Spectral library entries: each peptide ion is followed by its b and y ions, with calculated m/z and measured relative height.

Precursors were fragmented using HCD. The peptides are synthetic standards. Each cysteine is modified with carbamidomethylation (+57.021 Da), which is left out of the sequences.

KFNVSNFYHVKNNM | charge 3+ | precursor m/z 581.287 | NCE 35
150.0583 : 86% y1
264.1013 : 32% y2
276.1707 : 32% b2
371.6869 : 36% y6++
378.1442 : 23% y3
390.2136 : 23% b3
419.2163 : 5% b7++
453.2185 : 9% y7++
489.2820 : 32% b4
506.2391 : 100% y4
569.2775 : 41% b9++
576.3140 : 23% b5
583.7742 : 5% y9++
605.3076 : 59% y5
618.8116 : 18% b10++
627.2902 : 18% y10++
676.8244 : 9% y11++
682.8591 : 9% b11++
690.3569 : 55% b6
733.8459 : 14% y12++
739.8806 : 14% b12++
742.3665 : 77% y6
796.9020 : 5% b13++
807.3801 : 9% y13++
837.4254 : 41% b7
905.4298 : 18% y7
1000.4887 : 27% b8
1052.4982 : 5% y8
1137.5476 : 9% b9
1166.5411 : 5% y9
1253.5731 : 18% y10

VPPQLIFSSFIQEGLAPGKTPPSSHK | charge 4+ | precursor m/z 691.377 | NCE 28
147.1128 : 8% y1
197.1284 : 11% b2
284.1717 : 3% y2
326.6743 : 5% y6++
422.2398 : 5% b4
511.9388 : 3% y15+++
518.2827 : 59% y10++
535.3239 : 14% b5
549.6335 : 8% y16+++
553.8013 : 20% y11++
555.2885 : 11% y5
610.3433 : 12% y12++
638.8541 : 62% y13++
648.4079 : 45% b6
652.3413 : 32% y6
703.3754 : 89% y14++
753.3890 : 15% y7
767.4046 : 100% y15++
795.4763 : 21% b7
823.9467 : 47% y16++
856.1270 : 8% y24+++
897.4809 : 15% y17++
940.9969 : 6% y18++
969.5404 : 23% b9
984.5129 : 15% y19++
1035.5582 : 48% y10
1106.5953 : 11% y11
1116.6088 : 47% b10
1229.6929 : 15% b11
1276.7008 : 5% y13

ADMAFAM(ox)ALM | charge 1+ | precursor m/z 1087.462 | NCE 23
318.1118 : 1% b3
334.1795 : 1% y3
389.1489 : 2% b4
481.2149 : 18% y4
536.2173 : 8% b5
552.2520 : 18% y5
607.2545 : 18% b6
699.3204 : 12% y6
754.2899 : 43% b7
770.3575 : 5% y7
825.3270 : 83% b8
901.3980 : 4% y8
938.4110 : 100% b9

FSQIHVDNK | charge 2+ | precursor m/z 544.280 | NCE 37
147.1128 : 46% y1
235.1077 : 23% b2
261.1557 : 100% y2
363.1663 : 21% b3
376.1827 : 45% y3
470.7460 : 10% y8++
475.2511 : 42% y4
476.2504 : 13% b4
612.3100 : 91% y5
613.3093 : 39% b5
712.3777 : 10% b6
725.3940 : 38% y6
827.4046 : 17% b7
853.4526 : 9% y7
940.4847 : 23% y8

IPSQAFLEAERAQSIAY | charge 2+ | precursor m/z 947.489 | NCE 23
211.1441 : 6% b2
298.1761 : 3% b3
366.2024 : 3% y3
426.2347 : 7% b4
453.2344 : 6% y4
497.2718 : 11% b5
581.2930 : 5% y5
644.3402 : 10% b6
721.3754 : 21% b13++
757.4243 : 10% b7
764.8914 : 36% b14++
808.4312 : 9% y7
821.4334 : 59% b15++
856.9520 : 100% b16++
886.4669 : 12% b8
890.9468 : 39% y16++
937.4738 : 7% y8
1008.5109 : 17% y9
1086.5466 : 6% b10
1137.5535 : 16% y10
1242.6477 : 4% b11
1250.6376 : 12% y11
1313.6848 : 9% b12
1397.7059 : 12% y12
1441.7434 : 10% b13
1468.7430 : 7% y13
1528.7754 : 5% b14

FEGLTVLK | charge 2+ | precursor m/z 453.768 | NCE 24
147.1128 : 5% y1
260.1969 : 6% y2
277.1183 : 45% b2
334.1397 : 5% b3
359.2653 : 3% y3
460.3130 : 7% y4
573.3970 : 3% y5
630.4185 : 100% y6
759.4611 : 23% y7